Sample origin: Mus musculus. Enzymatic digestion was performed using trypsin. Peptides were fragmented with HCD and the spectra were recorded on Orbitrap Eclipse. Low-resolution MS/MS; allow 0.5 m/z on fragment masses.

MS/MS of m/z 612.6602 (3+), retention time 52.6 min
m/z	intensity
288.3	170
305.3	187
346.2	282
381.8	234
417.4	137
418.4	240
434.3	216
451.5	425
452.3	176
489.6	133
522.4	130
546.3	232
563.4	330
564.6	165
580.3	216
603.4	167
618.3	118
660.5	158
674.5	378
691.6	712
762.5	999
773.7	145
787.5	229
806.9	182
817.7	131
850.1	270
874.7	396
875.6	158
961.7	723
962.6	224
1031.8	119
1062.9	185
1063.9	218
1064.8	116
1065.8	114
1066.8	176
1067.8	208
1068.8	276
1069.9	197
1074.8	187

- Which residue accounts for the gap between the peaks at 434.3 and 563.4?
  Gap 129.1: glutamate (E), residue mass 129.0.

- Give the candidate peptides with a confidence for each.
  [TMTpro]-EEQALSSLQEELR (prob. 0.99)

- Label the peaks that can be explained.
  288.3 = y(2)+; 417.4 = y(3)+; 434.3 = b(1)+; 546.3 = y(4)+; 563.4 = b(2)+; 564.6 = b(2)+ isotope; 674.5 = y(5)+; 691.6 = b(3)+; 762.5 = b(4)+; 787.5 = y(6)+; 874.7 = y(7)+; 961.7 = y(8)+; 1074.8 = y(9)+

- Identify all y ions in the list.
  y2, y3, y4, y5, y6, y7, y8 and y9.

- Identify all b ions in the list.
  b1, b2, b3 and b4.